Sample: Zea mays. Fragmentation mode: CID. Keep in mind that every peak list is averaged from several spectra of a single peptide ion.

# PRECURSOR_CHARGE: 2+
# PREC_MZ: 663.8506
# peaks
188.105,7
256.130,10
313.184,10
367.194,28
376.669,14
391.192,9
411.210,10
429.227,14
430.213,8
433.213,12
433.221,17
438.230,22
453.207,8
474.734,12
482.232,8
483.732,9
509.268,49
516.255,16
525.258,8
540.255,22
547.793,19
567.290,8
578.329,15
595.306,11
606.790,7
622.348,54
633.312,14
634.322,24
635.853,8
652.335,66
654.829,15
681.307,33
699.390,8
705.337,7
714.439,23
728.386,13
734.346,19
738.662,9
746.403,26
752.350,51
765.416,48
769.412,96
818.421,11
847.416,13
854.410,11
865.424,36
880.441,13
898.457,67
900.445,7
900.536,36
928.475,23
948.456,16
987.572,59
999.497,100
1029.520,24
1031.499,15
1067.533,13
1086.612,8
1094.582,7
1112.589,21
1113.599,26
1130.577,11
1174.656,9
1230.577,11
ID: DVLTEFLAAYGK
Certainty: near certain
Close rivals: -
Modified residues: none
Bonds covered: 8 of 11
Stretches of unproven order: D1-V2, Y10-K12
Ions assigned: 367.194 = y3 +YGK, 438.230 = y4 +A, 509.268 = y5 +A, 622.348 = y6 +L, 769.412 = y7 +F, 898.457 = y8 +E, 999.497 = y9 +T, 1112.589 = y10 +L, 429.227 = b4, 705.337 = b6 +EF, 818.421 = b7 +L, 880.441 = y8-H2O, 1094.582 = y10-H2O, 547.793 = y10-H2O(2+), 540.255 = b5-H2O, 654.829 = precursor-H2O(2+), 1113.599 = y10 iso1